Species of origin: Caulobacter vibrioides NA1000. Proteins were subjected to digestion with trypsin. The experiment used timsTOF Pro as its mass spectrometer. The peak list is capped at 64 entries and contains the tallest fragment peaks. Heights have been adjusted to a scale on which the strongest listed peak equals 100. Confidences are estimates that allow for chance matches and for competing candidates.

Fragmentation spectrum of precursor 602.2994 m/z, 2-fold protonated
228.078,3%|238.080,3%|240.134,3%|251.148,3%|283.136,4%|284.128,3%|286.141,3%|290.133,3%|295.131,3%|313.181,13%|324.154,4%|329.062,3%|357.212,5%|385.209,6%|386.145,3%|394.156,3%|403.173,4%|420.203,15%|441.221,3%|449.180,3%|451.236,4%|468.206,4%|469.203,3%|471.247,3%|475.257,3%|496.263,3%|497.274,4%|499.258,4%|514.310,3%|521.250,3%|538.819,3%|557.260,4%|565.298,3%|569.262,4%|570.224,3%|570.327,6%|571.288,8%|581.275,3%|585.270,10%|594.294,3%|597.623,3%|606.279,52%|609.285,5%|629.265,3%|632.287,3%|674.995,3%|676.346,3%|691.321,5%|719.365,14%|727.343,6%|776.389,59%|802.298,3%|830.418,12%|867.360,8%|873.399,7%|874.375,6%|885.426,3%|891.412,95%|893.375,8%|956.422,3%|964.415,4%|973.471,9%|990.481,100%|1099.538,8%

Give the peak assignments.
[(420.203, "y3 +MNR"), (606.279, "y4 +W"), (719.365, "y5 +L"), (776.389, "y6 +G"), (891.412, "y7 +D"), (990.481, "y8 +V"), (313.181, "b3 +NVV"), (403.173, "y3-NH3"), (873.399, "y7-H2O"), (874.375, "y7-NH3"), (468.206, "b5-NH3"), (286.141, "internal DGL"), (385.209, "internal VDGL")]

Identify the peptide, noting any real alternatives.
NVVDGLWMNR
Chance of being right: 99%